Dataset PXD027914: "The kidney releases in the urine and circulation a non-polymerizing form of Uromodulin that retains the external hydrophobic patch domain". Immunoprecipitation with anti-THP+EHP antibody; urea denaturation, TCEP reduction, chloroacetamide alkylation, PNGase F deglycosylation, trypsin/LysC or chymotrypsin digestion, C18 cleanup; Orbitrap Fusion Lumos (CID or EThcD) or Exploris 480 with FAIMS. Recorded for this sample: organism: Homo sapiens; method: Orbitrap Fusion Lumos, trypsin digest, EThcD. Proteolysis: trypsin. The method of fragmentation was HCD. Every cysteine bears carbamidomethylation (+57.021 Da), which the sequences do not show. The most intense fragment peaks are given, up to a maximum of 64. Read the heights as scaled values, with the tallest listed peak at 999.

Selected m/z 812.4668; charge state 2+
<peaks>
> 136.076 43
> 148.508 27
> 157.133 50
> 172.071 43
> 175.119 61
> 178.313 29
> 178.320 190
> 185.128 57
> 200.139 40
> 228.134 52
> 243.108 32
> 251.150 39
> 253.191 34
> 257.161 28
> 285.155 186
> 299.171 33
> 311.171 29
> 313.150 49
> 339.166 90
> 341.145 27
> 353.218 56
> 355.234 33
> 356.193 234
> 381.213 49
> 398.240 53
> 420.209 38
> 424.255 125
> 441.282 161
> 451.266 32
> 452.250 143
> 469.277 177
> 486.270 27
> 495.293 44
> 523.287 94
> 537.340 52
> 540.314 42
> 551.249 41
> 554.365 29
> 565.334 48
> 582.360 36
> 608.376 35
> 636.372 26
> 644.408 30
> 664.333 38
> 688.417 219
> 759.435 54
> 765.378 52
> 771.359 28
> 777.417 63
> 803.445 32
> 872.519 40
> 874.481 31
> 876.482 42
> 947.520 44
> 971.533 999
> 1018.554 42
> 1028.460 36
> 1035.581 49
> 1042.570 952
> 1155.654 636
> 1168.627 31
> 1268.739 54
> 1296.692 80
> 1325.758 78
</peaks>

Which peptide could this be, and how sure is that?
ALNGLIAPADMGLIVR
P(correct): 99%

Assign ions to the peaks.
- 157.133: a2
- 172.071: NG internal
- 175.119: y1
- 185.128: b2
- 200.139: LN-28 internal
- 228.134: LN internal
- 257.161: y2-17
- 285.155: LNG internal
- 299.171: b3
- 339.166: b4-17
- 353.218: IAPA internal
- 355.234: GLIA internal
- 356.193: b4
- 398.240: LNGL internal
- 441.282: a5
- 451.266: b5-18
- 452.250: b5-17
- 469.277: b5
- 486.270: y9^2
- 554.365: a6
- 565.334: b6-17
- 582.360: b6
- 636.372: b7-17
- 688.417: y6
- 803.445: y7
- 874.481: y8
- 971.533: y9
- 1042.570: y10
- 1155.654: y11
- 1268.739: y12
- 1325.758: y13

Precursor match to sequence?
Since the calculated m/z is 812.4662, the error works out to +0.8 ppm.

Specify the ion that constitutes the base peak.
m/z 971.533 = y9; the last 9 residues (PADMGLIVR), charge 1+.